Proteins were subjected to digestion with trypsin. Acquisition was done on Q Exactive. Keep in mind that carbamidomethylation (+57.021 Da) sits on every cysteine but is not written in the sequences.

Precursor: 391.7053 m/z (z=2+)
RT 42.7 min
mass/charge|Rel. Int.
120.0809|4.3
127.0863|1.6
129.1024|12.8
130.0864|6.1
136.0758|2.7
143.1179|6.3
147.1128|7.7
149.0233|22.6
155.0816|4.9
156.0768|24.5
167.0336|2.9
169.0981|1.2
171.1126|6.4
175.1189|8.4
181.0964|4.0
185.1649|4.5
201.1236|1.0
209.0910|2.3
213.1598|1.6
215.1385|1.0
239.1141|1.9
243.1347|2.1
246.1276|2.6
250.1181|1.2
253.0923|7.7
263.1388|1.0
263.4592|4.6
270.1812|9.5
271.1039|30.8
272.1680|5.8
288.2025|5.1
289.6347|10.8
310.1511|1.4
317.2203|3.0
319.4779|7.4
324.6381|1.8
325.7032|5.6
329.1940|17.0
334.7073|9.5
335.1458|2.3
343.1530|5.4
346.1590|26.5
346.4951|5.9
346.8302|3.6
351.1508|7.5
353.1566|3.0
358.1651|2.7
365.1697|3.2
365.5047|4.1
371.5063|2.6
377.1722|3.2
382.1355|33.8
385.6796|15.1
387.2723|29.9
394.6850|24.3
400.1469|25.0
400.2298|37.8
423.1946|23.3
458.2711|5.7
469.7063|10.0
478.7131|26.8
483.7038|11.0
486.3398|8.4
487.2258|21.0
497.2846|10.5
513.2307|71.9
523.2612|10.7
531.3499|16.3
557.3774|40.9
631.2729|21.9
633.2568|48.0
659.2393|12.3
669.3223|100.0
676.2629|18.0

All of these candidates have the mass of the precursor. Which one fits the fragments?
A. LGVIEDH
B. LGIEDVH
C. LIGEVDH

Which one? A, LGVIEDH.

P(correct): 99%
Interpreted peaks: 669.32 y6; 513.23 y4; 382.14 y3-18; 271.10 y2; 400.15 y3; 156.08 y1; 270.18 b3; 253.09 y2-18; 171.11 b2; 143.12 a2